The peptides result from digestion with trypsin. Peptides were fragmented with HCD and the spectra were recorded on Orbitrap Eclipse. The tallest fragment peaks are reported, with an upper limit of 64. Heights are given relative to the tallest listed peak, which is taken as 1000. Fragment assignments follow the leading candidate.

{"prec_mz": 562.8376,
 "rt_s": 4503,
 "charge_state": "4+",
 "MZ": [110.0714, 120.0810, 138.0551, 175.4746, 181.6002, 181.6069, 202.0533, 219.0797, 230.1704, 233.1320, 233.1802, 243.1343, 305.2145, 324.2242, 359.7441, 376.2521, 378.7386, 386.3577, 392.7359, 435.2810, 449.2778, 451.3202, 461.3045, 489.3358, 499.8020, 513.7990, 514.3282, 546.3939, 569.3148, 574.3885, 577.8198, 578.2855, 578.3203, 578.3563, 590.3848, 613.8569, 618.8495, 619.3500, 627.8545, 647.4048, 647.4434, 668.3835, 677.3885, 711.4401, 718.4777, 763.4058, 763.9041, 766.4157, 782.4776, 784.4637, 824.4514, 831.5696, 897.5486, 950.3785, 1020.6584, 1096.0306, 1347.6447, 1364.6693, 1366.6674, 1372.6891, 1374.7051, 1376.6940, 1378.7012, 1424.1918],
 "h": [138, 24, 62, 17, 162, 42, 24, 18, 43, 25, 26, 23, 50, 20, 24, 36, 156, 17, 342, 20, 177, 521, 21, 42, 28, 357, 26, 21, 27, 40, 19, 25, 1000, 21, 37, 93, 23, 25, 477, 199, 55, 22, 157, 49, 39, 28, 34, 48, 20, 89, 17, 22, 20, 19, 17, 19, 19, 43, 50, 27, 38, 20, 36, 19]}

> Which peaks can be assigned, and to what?
451.3202 y1
711.4401 y3
782.4776 y4
376.2521 b1
489.3358 b2
590.3848 b3
647.4048 b4
784.4637 b5
392.7359 b5^2+
897.5486 b6
449.2778 b6^2+
513.7990 b7^2+
578.3203 b8^2+
627.8545 b9^2+
677.3885 b10^2+
546.3939 y2-H2O
647.4434 y3-CH4SO
718.4777 y4-CH4SO
569.3148 b8-H2O^2+
618.8495 b9-H2O^2+
668.3835 b10-H2O^2+
219.0797 AM[Oxidation] internal
243.1343 LE internal
110.0714 immonium H
305.2145 intact tag
619.3500 b9-H2O^2+ M+1

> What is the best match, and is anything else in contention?
[TMTpro]-ALTGHLEEVVLAM[Oxidation]LK[TMTpro], 0.99

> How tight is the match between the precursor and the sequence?
Expected m/z 562.8362; deviation +2.5 ppm.

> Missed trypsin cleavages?
None were missed.

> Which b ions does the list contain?
b1, b2, b3, b4, b5, b6, b7, b8, b9 and b10.